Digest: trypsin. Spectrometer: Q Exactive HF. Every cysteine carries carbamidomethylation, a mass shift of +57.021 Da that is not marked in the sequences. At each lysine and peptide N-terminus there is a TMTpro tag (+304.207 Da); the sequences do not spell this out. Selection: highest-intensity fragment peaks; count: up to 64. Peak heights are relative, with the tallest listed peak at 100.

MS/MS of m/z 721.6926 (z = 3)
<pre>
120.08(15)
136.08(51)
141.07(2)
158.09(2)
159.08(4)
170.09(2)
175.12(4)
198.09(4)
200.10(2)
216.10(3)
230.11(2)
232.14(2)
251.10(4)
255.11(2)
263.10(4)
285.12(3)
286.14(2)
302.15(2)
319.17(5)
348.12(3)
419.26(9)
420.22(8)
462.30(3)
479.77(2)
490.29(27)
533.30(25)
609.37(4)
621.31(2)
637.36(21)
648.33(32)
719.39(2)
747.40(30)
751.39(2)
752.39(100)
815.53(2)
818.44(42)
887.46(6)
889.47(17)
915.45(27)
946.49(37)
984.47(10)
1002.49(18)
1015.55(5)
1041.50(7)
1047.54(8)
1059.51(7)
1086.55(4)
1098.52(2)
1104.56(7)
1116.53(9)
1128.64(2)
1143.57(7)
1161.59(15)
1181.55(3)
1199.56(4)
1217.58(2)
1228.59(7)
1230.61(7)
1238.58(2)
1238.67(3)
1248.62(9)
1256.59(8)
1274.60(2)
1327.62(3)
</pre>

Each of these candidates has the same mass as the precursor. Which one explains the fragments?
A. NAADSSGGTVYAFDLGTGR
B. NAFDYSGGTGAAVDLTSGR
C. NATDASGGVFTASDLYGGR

Which one? B, NAFDYSGGTGAAVDLTSGR.

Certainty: confident
Peak annotations:
imm(F): 120.08
imm(Y): 136.08
int(GT-H2O): 141.07
y1-NH3: 158.09
int(GT): 159.08
y1: 175.12
int(GGT-H2O): 198.09
int(GAA): 200.10
int(GGT): 216.10
int(TGA): 230.11
y2: 232.14
int(YS): 251.10
int(FD): 263.10
y3-NH3: 302.15
y3: 319.17
b1: 419.26
y4: 420.22
a2: 462.30
b2: 490.29
y5: 533.30
a3: 609.37
b3: 637.36
y6: 648.33
y7: 747.40
b4: 752.39
y8: 818.44
a5: 887.46
y9: 889.47
b5: 915.45
y10: 946.49
b6-H2O: 984.47
b6: 1002.49
b7-H2O: 1041.50
y11: 1047.54
b7: 1059.51
y12-H2O: 1086.55
b8-H2O: 1098.52
y12: 1104.56
b8: 1116.53
y13-H2O: 1143.57
y13: 1161.59
b9-H2O: 1199.56
b9: 1217.58
y14-H2O: 1230.61
y14: 1248.62
b10-H2O: 1256.59
b10: 1274.60
b11-H2O: 1327.62